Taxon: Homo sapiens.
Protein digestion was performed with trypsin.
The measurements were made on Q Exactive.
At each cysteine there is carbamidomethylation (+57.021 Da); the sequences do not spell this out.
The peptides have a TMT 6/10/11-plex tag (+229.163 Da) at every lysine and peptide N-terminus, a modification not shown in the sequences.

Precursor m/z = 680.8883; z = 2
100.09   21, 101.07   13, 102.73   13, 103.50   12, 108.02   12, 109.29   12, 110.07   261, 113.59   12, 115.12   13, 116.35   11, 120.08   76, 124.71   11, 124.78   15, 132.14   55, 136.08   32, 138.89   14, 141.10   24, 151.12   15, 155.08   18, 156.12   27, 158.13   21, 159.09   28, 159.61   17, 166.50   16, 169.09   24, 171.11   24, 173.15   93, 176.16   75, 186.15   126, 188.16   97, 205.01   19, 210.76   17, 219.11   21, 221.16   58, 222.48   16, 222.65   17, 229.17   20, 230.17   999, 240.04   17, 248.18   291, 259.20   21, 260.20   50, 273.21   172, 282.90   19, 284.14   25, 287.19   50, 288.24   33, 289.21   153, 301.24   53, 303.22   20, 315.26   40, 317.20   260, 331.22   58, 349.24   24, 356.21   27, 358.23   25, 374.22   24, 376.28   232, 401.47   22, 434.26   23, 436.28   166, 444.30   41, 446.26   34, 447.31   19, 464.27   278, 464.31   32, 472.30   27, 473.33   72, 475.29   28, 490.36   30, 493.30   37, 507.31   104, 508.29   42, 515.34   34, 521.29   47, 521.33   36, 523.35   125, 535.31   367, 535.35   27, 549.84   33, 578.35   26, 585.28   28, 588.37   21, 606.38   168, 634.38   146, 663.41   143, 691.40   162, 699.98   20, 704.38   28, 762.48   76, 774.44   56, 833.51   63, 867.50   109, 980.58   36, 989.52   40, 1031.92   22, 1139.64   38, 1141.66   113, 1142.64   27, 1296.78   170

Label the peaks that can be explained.
mz,ion
376.28,y1
523.35,y2
317.20,b1
464.27,b2
535.31,b3
634.38,b4
691.40,b5
762.48,y5-CH4SO
833.51,y6-CH4SO
980.58,y7-CH4SO
446.26,b2-H2O
774.44,b6-CH4SO
289.21,a1
436.28,a2
507.31,a3
606.38,a4
663.41,a5
120.08,imm. F
230.17,intact tag

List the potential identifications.
SFAVGM(+15.99)FK (99%)

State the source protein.
Very long-chain specific acyl-CoA dehydrogenase, mitochondrial (ACADVL, P49748), residues 72 to 79.